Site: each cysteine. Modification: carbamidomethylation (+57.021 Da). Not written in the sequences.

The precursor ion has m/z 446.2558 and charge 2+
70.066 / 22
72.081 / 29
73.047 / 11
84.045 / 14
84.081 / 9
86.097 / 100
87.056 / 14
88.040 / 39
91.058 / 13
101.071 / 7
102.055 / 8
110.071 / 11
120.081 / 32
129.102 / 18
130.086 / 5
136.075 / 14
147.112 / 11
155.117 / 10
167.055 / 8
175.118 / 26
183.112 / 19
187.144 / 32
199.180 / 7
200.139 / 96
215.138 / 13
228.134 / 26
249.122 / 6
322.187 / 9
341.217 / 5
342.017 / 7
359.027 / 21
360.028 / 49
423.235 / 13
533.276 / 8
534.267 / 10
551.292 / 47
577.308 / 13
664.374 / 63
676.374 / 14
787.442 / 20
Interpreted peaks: 86.097 is imm L/I; 200.139 is a2; 664.374 is y5; 551.292 is y4; 120.081 is imm F; 175.118 is y1; 228.134 is b2; 84.045 is imm Q-NH3; 87.056 is a1; 423.235 is y3; 534.267 is y4-NH3; 322.187 is y2; 101.071 is imm Q; 249.122 is int. TF; 341.217 is b3
Peptide matches:
1) NLIQTFR (prob. 99%)
Mods: none
Formula: C40H66N12O11
Precursor error: -0.4 ppm
Matched intensity: 53%
Bond coverage: 5 of 6
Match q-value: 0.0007
Species: Mus musculus
Observed mass: 890.497 Da

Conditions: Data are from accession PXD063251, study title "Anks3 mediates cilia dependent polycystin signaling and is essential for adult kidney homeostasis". The sample was sourced from Mus musculus. Conditions of this sample: strain: Pkd1 flox/flox; Pax8rtTA; TetOCre; material: primary kidney cell culture; extract: anti-Anks3 immunoprecipitate, 75 kDa gel band. Proteolysis was carried out with trypsin. Mass spectrometer: Q Exactive Plus.